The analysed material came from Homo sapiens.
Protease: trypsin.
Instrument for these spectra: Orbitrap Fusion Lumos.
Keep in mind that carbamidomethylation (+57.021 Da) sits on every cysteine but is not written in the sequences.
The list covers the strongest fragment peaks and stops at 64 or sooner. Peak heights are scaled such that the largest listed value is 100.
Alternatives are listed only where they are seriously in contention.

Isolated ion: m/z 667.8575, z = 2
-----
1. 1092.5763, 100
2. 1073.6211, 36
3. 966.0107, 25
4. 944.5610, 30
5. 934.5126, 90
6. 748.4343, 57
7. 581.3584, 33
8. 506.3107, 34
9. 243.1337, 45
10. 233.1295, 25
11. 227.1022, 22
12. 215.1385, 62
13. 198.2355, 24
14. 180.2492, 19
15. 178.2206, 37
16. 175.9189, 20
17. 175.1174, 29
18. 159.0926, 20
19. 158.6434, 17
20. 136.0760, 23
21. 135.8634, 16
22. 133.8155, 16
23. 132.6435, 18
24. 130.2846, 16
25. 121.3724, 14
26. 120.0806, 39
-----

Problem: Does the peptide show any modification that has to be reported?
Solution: None.

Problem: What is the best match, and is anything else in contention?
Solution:
1. LESAWEIAFIR (0.99)

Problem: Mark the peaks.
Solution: 120.08 F immonium, 159.09 W immonium, 175.12 y1, 215.14 a2, 243.13 b2, 506.31 y4, 748.43 y6, 934.51 y7, 1092.58 y9

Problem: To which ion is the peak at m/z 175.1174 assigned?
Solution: Ion y1 is the peak at m/z 175.1174: the last residue (R), charge 1+.

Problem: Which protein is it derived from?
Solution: Syntaxin-binding protein 4 (STXBP4, Q6ZWJ1), residues 97 to 107.

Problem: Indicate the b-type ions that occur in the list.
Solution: b2.

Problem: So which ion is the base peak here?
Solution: The identity of the m/z 1092.5763 peak is y9: the last 9 residues (SAWEIAFIR), charge 1+.